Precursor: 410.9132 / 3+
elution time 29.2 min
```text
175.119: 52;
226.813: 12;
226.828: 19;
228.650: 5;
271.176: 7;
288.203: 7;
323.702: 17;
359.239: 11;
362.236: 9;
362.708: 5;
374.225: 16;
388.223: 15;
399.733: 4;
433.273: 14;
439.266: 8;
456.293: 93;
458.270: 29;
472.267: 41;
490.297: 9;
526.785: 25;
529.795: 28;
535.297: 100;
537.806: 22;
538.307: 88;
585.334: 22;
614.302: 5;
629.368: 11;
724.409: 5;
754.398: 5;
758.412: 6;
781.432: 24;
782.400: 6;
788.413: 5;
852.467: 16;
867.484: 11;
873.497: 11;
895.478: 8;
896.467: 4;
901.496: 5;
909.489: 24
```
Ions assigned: {"y1 +R": 175.119, "y2 +I": 288.203, "y3 +A": 359.239, "y4 +P": 456.293, "y4(2+)": 228.650, "y5 +E": 585.334, "y7(2+) +GR": 399.733, "b1 +[+304.2071]-G": 362.236, "b2 +A": 433.273, "b3 +G": 490.297, "b4(2+) +R": 323.702, "b5(2+) +E": 388.223, "b7(2+) +PA": 472.267, "y2-17": 271.176, "y4-17": 439.266, "y6-17": 724.409, "y6-17(2+)": 362.708, "y7-17": 781.432, "y8-17": 852.467, "b4-17": 629.368, "b5-17": 758.412}
Suggested sequence: [+304.2071]-GAGREPAIR
Match confidence: 0.99
Next best: none in contention
Modifications: a TMTpro tag on the N-terminus; Theoretical neutral mass: 1229.7165 Da; Error: +1.0 ppm; Explained intensity: 47%; Cleavages seen: 8 of 8; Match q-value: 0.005; Protein match: Small ribosomal subunit protein uS11 (rpsK, Q6MJ34); Taxon: Bdellovibrio bacteriovorus; Precursor neutral mass: 1229.718 Da; Specificity: one end was not made by the enzyme; Residues the ladder does not order: none

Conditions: Enzymatic digestion was performed using trypsin. Acquisition instrument: Orbitrap Fusion Lumos.